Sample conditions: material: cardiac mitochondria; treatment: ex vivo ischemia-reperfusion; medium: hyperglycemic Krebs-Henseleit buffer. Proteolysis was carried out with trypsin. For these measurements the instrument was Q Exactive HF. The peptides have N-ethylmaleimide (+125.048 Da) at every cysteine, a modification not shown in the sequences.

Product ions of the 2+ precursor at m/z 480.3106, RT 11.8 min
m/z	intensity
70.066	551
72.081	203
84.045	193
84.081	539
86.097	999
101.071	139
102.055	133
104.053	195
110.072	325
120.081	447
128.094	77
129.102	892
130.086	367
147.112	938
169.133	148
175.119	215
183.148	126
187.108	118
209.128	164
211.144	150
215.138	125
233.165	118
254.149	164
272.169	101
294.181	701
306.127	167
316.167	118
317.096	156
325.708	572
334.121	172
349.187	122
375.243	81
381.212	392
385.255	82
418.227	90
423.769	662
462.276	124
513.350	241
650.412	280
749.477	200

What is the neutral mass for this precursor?
Mass (neutral) 958.607 Da, computed as (m/z − 1.00728) × 2.

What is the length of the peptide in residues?
The peptide has 8 residues.

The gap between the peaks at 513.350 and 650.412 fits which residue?
The spacing comes out at 137.062. That corresponds to histidine (H), residue mass 137.059.

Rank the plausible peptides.
* IPVHKLPR (99%)

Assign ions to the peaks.
immonium L/I = 86.097, y7++ = 423.769, y5++ = 325.708, immonium P = 70.066, immonium K-NH3 = 84.081, immonium H = 110.072, y5 = 650.412, y4 = 513.350, y1 = 175.119, immonium V = 72.081, y6 = 749.477, b2 = 211.144, a2 = 183.148, y2 = 272.169, y3 = 385.255, y6++ = 375.243